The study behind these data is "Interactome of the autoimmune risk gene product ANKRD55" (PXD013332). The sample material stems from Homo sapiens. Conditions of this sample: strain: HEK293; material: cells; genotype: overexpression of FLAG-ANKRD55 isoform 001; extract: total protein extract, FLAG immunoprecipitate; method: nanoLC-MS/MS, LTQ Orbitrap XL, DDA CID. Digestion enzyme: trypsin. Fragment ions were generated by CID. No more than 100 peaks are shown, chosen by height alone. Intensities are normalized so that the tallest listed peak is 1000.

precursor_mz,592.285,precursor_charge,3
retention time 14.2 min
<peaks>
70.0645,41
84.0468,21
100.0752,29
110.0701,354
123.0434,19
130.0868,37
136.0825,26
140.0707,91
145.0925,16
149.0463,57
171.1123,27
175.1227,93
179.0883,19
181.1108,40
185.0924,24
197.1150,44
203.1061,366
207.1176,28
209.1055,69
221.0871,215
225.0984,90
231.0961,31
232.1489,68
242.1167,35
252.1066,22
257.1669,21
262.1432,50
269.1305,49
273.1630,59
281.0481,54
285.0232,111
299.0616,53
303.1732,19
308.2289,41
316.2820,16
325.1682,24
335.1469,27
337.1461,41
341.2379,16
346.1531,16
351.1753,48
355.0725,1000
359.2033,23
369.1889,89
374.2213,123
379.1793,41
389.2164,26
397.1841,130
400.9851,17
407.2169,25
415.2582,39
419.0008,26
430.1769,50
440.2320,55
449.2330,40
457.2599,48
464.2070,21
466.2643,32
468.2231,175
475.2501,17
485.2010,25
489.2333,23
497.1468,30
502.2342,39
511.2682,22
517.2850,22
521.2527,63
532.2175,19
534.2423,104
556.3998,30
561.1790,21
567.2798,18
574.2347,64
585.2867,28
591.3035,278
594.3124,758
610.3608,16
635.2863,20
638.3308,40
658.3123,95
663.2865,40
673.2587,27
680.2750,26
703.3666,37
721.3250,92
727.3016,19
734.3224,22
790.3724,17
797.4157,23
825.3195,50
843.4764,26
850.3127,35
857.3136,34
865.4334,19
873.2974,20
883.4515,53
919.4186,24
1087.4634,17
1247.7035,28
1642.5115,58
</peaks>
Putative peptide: ATSHAGLSSAPHHM(+15.99)AQR
Probability: 0.90
Modifications: oxidation on M14
Monoisotopic mass: 1773.8329 Da
Bonds covered: 7 of 16
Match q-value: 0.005
Protein's organism: Homo sapiens
Measured neutral mass: 1773.833 Da
Fragment matches: P immonium = 70.0645, H immonium = 110.0701, y1 = 175.1227, b3-H2O = 242.1167, a4 = 369.1889, y3 = 374.2213, b4-H2O = 379.1793, b4 = 397.1841, b5 = 468.2231, y4 = 521.2527, y5-CH4SO = 594.3124, b7 = 638.3308, y5 = 658.3123, b10-H2O = 865.4334